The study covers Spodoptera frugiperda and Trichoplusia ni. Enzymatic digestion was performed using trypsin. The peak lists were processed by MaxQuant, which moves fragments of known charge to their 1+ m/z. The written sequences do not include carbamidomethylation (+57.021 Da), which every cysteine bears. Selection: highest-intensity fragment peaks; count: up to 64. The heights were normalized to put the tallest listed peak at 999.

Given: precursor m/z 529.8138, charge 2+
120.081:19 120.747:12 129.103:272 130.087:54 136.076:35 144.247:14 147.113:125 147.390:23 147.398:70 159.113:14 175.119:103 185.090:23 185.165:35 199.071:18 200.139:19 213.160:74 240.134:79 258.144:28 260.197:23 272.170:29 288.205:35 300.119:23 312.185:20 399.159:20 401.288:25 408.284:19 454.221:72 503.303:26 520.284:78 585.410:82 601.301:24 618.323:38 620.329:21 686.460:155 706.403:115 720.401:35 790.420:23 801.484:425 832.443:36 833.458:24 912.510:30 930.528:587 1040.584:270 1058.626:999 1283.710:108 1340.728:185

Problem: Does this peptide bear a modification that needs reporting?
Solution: None.

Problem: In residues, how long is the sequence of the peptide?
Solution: Peptide length = 9 residues.

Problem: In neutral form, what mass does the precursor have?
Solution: Computed: 1057.613 Da. Method: (m/z − 1.00728) × 2.

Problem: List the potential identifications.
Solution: KEDTAILLR
Reliability: very high, 99%

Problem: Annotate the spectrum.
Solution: 175.119 -> y(1); 240.134 -> b(2)-H2O; 258.144 -> b(2); 288.205 -> y(2); 401.288 -> y(3); 585.410 -> y(5); 686.460 -> y(6); 801.484 -> y(7); 912.510 -> y(8)-H2O; 930.528 -> y(8); 1058.626 -> precursor

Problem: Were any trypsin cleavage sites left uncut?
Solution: 1 altogether: after K1.

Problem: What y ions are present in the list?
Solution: y1, y2, y3, y5, y6, y7 and y8.

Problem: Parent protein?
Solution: SUMO-activating enzyme subunit 1 (LOC113503216, A0A7E5WKQ0, Trichoplusia ni), residues 257 to 265.

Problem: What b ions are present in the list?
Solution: b2.